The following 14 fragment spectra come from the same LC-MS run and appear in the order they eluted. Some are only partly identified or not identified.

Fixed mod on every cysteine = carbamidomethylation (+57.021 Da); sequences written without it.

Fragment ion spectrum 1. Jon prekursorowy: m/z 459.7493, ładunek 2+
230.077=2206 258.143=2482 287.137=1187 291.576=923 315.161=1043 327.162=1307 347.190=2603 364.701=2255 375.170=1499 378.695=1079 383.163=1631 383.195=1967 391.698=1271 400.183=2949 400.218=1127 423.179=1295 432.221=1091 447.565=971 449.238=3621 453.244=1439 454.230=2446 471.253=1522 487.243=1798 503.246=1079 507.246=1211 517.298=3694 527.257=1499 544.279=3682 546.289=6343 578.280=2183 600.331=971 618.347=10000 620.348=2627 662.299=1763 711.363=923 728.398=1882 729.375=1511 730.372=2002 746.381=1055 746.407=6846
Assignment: TAQTGLAEK
Estimated confidence: almost certain
Precursor mass error: +2.4 ppm
Explained intensity: 39%
Cleavages seen: 4 of 8
Source protein: Phosphoribosyl-ATP pyrophosphatase (hisE, Q57AH2)
Protein's organism: Brucella abortus
Order not fixed by the main ion series: T1-A2, G5-L6, A7-K9
Ions assigned: 347.190 = y3, 517.298 = y5, 618.347 = y6, 746.407 = y7, 258.143 = y2-H2O, 600.331 = y6-H2O, 728.398 = y7-H2O, 729.375 = y7-NH3, 364.701 = y7-H2O 2+, 400.218 = y8-H2O 2+, 287.137 = int. QTG

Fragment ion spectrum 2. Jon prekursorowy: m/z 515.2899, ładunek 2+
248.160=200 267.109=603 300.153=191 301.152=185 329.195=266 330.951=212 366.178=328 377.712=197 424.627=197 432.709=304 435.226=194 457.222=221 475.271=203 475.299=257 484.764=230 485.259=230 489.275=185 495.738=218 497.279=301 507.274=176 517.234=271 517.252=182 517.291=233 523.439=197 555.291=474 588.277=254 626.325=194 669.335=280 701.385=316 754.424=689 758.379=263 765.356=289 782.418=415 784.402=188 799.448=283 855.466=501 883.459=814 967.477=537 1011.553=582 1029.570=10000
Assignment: ATRPEGGLTK
Estimated confidence: highly likely
Precursor mass error: +3.7 ppm
Explained intensity: 64%
Cleavages seen: 5 of 9
Source protein: Cell-division control histidine kinase PdhS (pdhS, Q57BR6)
Protein's organism: Brucella abortus
Order not fixed by the main ion series: A1-R3, P4-E5
Ions assigned: 248.160 = y2, 701.385 = y7, 329.195 = b3, 555.291 = b5, 669.335 = b7, 782.418 = b8, 883.459 = b9, 754.424 = a8, 855.466 = a9, 1029.570 = parent

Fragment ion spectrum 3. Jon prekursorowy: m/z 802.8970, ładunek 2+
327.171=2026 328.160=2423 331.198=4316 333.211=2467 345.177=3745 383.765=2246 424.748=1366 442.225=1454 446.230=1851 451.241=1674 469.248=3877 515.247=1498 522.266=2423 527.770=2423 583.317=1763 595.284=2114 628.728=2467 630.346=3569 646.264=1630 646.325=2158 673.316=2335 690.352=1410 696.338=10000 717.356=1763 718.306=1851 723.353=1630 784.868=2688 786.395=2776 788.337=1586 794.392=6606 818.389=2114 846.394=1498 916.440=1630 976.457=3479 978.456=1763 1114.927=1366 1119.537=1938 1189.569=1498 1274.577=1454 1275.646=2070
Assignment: AAATTAAASAEKDDPSK
Estimated confidence: highly likely
Precursor mass error: +6.5 ppm
Explained intensity: 40%
Cleavages seen: 7 of 16
Source protein: Parvulin-like PPIase (BruAb1_1919, Q57AV6)
Protein's organism: Brucella abortus
Order not fixed by the main ion series: S9-A10, K12-D13, P15-K17
Ions assigned: 331.198 = y3, 446.230 = y4, 818.389 = y7, 976.457 = y9, 1189.569 = y12, 595.284 = y12 2+, 696.338 = y14 2+, 916.440 = b11, 1274.577 = b14, 515.247 = y10-H2O 2+, 723.353 = y15-NH3 2+, 469.248 = b6-H2O, 345.177 = int. AATT

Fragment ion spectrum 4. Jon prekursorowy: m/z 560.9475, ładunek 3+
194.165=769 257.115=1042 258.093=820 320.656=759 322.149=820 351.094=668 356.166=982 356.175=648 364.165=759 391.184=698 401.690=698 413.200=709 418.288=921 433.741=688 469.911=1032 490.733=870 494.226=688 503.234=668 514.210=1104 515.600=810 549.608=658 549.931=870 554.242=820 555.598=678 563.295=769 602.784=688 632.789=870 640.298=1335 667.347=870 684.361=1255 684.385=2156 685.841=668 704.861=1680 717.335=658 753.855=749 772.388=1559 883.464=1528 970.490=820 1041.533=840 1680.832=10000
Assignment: HHHEVASAQHELGTK
Estimated confidence: highly likely
Precursor mass error: +4.7 ppm
Explained intensity: 27%
Cleavages seen: 6 of 14
Source protein: Glutamine synthetase (glnA, Q57DC5)
Protein's organism: Brucella abortus
Order not fixed by the main ion series: H2-V5, A8-Q9, H10-G13, T14-K15
Ions assigned: 684.361 = y6, 883.464 = y8, 970.490 = y9, 1041.533 = y10, 772.388 = y14 2+, 640.298 = b5, 320.656 = b5 2+, 356.166 = b6 2+, 717.335 = b13 2+, 667.347 = y6-NH3, 257.115 = b2-H2O, 503.234 = int. HHEV

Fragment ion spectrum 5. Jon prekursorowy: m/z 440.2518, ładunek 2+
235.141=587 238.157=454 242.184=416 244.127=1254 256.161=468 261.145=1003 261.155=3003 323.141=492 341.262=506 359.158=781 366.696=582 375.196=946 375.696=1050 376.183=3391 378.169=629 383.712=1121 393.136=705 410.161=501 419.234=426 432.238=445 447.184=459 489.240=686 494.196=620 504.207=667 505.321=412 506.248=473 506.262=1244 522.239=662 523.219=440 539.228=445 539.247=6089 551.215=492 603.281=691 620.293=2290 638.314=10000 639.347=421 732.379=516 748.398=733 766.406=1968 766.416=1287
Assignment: LKVYDNK
Estimated confidence: almost certain
Precursor mass error: +3.3 ppm
Explained intensity: 67%
Cleavages seen: 5 of 6
Source protein: Choloylglycine hydrolase family protein (BruAb1_1463, Q57C43)
Protein's organism: Brucella abortus
Order not fixed by the main ion series: N6-K7
Ions assigned: 261.155 = y2, 376.183 = y3, 539.247 = y4, 638.314 = y5, 766.406 = y6, 383.712 = y6 2+, 242.184 = b2, 244.127 = y2-NH3, 359.158 = y3-NH3, 620.293 = y5-H2O, 748.398 = y6-H2O, 375.196 = y6-NH3 2+, 506.262 = int. KVYD

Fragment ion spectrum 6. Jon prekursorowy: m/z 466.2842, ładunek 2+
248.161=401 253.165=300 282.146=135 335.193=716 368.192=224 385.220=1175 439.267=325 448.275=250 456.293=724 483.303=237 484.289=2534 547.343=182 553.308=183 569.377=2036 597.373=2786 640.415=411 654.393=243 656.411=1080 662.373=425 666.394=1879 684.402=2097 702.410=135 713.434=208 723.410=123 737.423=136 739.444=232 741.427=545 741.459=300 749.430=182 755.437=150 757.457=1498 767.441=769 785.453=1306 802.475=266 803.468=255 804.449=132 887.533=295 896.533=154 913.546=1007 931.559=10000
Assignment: LRDVISTK
Estimated confidence: almost certain
Precursor mass error: +4.3 ppm
Explained intensity: 84%
Cleavages seen: 6 of 7
Source protein: Outer membrane protein assembly factor BamA (bamA, Q57CY5)
Protein's organism: Brucella abortus
Order not fixed by the main ion series: L1-R2
Ions assigned: 248.161 = y2, 335.193 = y3, 448.275 = y4, 547.343 = y5, 662.373 = y6, 385.220 = b3, 484.289 = b4, 597.373 = b5, 684.402 = b6, 785.453 = b7, 253.165 = b2-NH3, 368.192 = b3-NH3, 666.394 = b6-H2O, 767.441 = b7-H2O, 456.293 = a4, 569.377 = a5, 656.411 = a6, 757.457 = a7, 931.559 = parent

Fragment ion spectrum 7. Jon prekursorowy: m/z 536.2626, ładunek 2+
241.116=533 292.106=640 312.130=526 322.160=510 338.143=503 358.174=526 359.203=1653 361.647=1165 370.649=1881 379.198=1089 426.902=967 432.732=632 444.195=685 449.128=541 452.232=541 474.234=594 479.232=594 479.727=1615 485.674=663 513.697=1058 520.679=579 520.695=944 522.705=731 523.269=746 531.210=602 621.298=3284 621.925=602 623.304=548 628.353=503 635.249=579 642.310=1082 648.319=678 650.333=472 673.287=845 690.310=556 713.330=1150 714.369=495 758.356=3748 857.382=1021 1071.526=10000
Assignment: LAEHFDPSR
Estimated confidence: almost certain
Precursor mass error: -3.6 ppm
Explained intensity: 48%
Cleavages seen: 5 of 8
Source protein: Acetate kinase (ackA, Q577H6)
Protein's organism: Brucella abortus
Order not fixed by the main ion series: A2-E3, P7-R9
Ions assigned: 359.203 = y3, 474.234 = y4, 621.298 = y5, 758.356 = y6, 479.727 = y8 2+, 713.330 = b6, 1071.526 = parent

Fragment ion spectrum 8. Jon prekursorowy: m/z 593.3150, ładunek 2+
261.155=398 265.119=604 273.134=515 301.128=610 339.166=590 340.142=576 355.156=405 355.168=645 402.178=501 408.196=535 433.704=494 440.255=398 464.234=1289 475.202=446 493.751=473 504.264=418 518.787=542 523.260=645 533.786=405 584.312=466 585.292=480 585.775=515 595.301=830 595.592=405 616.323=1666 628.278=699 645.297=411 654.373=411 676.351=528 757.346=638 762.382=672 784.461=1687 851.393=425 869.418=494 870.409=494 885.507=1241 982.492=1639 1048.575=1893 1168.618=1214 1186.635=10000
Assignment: HYTPEQLIGK
Estimated confidence: almost certain
Precursor mass error: -3.0 ppm
Explained intensity: 27%
Cleavages seen: 6 of 9
Source protein: CsaA, csaA protein (csaA, Q57BZ2)
Protein's organism: Brucella abortus
Order not fixed by the main ion series: P4-E5, Q6-L7, G9-K10
Ions assigned: 784.461 = y7, 885.507 = y8, 1048.575 = y9, 301.128 = b2, 402.178 = b3, 628.278 = b5, 869.418 = b7, 982.492 = b8, 851.393 = b7-H2O, 273.134 = a2, 584.312 = parent-H2O 2+

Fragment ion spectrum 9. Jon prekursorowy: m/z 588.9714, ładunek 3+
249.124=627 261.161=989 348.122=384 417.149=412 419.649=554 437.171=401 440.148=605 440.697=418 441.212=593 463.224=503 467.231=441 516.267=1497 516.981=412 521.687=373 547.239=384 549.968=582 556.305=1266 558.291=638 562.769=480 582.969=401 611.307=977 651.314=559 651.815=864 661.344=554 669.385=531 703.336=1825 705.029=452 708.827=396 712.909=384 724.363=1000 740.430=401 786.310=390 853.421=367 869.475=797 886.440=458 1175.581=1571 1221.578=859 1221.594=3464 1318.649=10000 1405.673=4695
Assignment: LFVSPPSANQHAHFGR
Estimated confidence: highly likely
Precursor mass error: +3.8 ppm
Explained intensity: 63%
Cleavages seen: 7 of 15
Source protein: UPF0423 protein BruAb2_0820 (BruAb2_0820, Q577H1)
Protein's organism: Brucella abortus
Order not fixed by the main ion series: L1-F2, S7-Q10, H11-A12, H13-R16
Ions assigned: 516.267 = y4, 724.363 = y6, 562.769 = y10 2+, 1221.594 = y11, 611.307 = y11 2+, 1318.649 = y12, 1405.673 = y13, 703.336 = y13 2+, 261.161 = b2, 651.314 = y12-NH3 2+, 582.969 = parent-H2O 3+, 651.815 = y12-NH3 2+ M+1

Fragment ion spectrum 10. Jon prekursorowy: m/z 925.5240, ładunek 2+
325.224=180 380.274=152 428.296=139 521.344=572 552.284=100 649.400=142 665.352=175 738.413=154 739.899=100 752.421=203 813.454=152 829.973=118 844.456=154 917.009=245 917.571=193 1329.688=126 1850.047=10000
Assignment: KPVPVPAGVTGSVEGQTVK
Estimated confidence: about even
Ions assigned: 1329.688 = y14, 665.352 = y14 2+, 325.224 = b3, 521.344 = b5, 752.421 = b16 2+, 917.009 = parent-NH3 2+

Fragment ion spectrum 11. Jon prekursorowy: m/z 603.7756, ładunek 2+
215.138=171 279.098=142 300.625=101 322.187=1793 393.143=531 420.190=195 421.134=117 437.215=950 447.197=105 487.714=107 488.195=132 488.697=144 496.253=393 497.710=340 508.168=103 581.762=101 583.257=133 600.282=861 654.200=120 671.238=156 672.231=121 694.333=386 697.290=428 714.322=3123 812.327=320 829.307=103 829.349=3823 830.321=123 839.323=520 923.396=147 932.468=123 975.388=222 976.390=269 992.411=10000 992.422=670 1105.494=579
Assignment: TIYDNYDFR
Estimated confidence: almost certain
Precursor mass error: +1.1 ppm
Explained intensity: 86%
Cleavages seen: 7 of 8
Source protein: Probable transaldolase (tal, Q57B82)
Protein's organism: Brucella abortus
Order not fixed by the main ion series: F8-R9
Ions assigned: 322.187 = y2, 437.215 = y3, 600.282 = y4, 714.322 = y5, 829.349 = y6, 992.411 = y7, 1105.494 = y8, 215.138 = b2, 420.190 = y3-NH3, 583.257 = y4-NH3, 697.290 = y5-NH3, 812.327 = y6-NH3, 975.388 = y7-NH3, 488.195 = y7-NH3 2+, 279.098 = int. YD, 393.143 = int. YDN, 508.168 = int. DNYD, 488.697 = y7-NH3 2+ M+1, 976.390 = y7-NH3 M+1

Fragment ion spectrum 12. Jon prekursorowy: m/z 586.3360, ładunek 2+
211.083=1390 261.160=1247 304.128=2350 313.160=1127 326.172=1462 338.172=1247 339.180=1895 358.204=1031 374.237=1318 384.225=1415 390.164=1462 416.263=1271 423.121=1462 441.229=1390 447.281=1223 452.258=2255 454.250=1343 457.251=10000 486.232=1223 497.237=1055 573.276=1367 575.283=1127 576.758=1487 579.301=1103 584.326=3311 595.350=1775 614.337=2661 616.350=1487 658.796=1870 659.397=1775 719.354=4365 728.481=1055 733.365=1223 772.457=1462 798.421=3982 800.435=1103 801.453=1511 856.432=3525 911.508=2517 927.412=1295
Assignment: FLIANGVPANR
Estimated confidence: highly likely
Precursor mass error: +5.5 ppm
Explained intensity: 25%
Cleavages seen: 4 of 10
Source protein: OmpA family protein (BruAb1_1699, Q57BG6)
Protein's organism: Brucella abortus
Order not fixed by the main ion series: F1-L2, A4-G6, P8-R11
Ions assigned: 457.251 = y4, 798.421 = y8, 911.508 = y9, 261.160 = b2, 616.350 = b6

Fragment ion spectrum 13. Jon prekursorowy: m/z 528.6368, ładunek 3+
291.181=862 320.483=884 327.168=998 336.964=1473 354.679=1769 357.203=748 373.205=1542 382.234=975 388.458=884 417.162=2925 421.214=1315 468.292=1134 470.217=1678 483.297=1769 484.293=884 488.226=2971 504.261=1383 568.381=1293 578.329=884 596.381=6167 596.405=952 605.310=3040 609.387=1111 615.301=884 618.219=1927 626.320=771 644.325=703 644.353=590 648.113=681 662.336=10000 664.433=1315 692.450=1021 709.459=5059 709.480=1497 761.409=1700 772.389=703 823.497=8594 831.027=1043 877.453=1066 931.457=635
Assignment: KPTVGLLNVGTEEVK
Estimated confidence: almost certain
Precursor mass error: -2.8 ppm
Explained intensity: 56%
Cleavages seen: 7 of 14
Source protein: Phosphate acyltransferase (plsX, Q57DX5)
Protein's organism: Brucella abortus
Order not fixed by the main ion series: K1-G5, E12-K15
Ions assigned: 504.261 = y4, 605.310 = y5, 662.336 = y6, 761.409 = y7, 483.297 = b5, 596.381 = b6, 709.459 = b7, 823.497 = b8, 644.325 = y6-H2O, 568.381 = a6, 417.162 = int. GTEE

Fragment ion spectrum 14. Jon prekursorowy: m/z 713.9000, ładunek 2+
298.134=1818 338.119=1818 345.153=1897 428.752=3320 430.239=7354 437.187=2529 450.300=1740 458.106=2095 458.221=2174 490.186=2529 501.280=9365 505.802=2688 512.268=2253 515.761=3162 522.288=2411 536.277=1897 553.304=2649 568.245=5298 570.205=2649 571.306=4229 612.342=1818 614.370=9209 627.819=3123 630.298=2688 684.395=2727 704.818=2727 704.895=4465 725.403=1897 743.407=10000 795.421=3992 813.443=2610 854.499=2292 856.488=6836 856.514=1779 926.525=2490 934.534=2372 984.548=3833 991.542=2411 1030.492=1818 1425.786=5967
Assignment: LIESQIELAPGTR
Estimated confidence: almost certain
Precursor mass error: +1.9 ppm
Explained intensity: 54%
Cleavages seen: 6 of 12
Source protein: Fimbrial subunit PilA (BruAb1_1640, Q57BM4)
Protein's organism: Brucella abortus
Order not fixed by the main ion series: L1-S4, P10-R13
Ions assigned: 430.239 = y4, 501.280 = y5, 614.370 = y6, 743.407 = y7, 856.488 = y8, 428.752 = y8 2+, 984.548 = y9, 571.306 = b5, 684.395 = b6, 813.443 = b7, 926.525 = b8, 725.403 = y7-H2O, 553.304 = b5-H2O, 795.421 = b7-H2O, 704.895 = parent-H2O 2+

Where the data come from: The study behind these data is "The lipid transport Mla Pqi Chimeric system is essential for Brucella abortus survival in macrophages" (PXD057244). Species: Brucella abortus. Cells lysed with DDM buffer and sonicated; avidin blocking; MpcA-StrepTag affinity purification on MagStrep XT beads; FASP tryptic digestion; LC-MS/MS on a timsTOF Pro. Sample conditions: material: cell lysate; extract: Strep-tag affinity pull-down of MpcA (MagStrep XT beads). The protein sample was treated with trypsin for digestion. Data were collected on timsTOF Pro.